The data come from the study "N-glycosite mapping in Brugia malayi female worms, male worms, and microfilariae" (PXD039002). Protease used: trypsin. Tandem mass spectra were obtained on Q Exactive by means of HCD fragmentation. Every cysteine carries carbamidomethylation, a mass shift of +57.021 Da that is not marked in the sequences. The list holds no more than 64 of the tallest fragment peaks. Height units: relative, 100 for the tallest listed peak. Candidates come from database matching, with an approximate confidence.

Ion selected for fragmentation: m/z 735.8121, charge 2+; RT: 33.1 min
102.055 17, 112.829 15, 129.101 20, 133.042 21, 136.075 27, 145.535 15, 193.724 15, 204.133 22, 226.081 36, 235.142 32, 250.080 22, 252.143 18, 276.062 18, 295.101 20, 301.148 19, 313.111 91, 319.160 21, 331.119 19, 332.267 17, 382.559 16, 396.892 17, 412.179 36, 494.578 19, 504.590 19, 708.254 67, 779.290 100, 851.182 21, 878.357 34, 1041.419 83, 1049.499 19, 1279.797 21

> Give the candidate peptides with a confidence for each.
ENSVYVADCNDGK
Probability correct: 0.99

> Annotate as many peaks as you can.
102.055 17 a1, 112.829 15 none, 129.101 20 y1-H2O, 133.042 21 Imm-C(cam), 136.075 27 Imm-Y, 145.535 15 none, 193.724 15 none, 204.133 22 y2, 226.081 36 b2-H2O, 235.142 32 none, 250.080 22 none, 252.143 18 none, 276.062 18 int(DC), 295.101 20 none, 301.148 19 y3-H2O, 313.111 91 b3-H2O, 319.160 21 y3, 331.119 19 b3, 332.267 17 none, 382.559 16 none, 396.892 17 none, 412.179 36 b4-H2O, 494.578 19 none, 504.590 19 none, 708.254 67 y6, 779.290 100 y7, 851.182 21 none, 878.357 34 y8, 1041.419 83 y9, 1049.499 19 none, 1279.797 21 none

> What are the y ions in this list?
y2, y3, y6, y7, y8 and y9.